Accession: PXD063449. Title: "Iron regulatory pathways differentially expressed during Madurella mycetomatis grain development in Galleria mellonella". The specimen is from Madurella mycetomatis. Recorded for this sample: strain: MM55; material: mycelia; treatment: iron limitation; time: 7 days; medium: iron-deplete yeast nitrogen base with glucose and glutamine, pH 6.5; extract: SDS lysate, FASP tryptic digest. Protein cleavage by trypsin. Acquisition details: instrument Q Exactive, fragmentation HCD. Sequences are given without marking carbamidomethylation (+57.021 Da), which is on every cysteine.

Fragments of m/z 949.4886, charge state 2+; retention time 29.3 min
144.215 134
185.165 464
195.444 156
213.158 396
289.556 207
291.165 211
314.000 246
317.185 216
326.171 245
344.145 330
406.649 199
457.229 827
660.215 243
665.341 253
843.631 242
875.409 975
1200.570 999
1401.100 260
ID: LVEDIKPVEPSEAAEGSK
Confidence: probable, 90%
Intensity explained: 67%
Backbone bonds with an ion: 5 of 17
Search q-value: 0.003
Source protein: Cruciform DNA-recognizing protein 1 (MMYC01_205789, A0A175W4E6)
Protein positions: 559-576
Residues whose order the peaks leave open: L1-V2, E3-D4, I5-K6, P7-E9, P10-E15, G16-K18
Fragment assignments: 1200.57 [y12], 875.41 [y9], 457.23 [b4], 185.17 [a2], 213.16 [b2], 344.15 [internal VED], 326.17 [internal PVE], 291.17 [y3]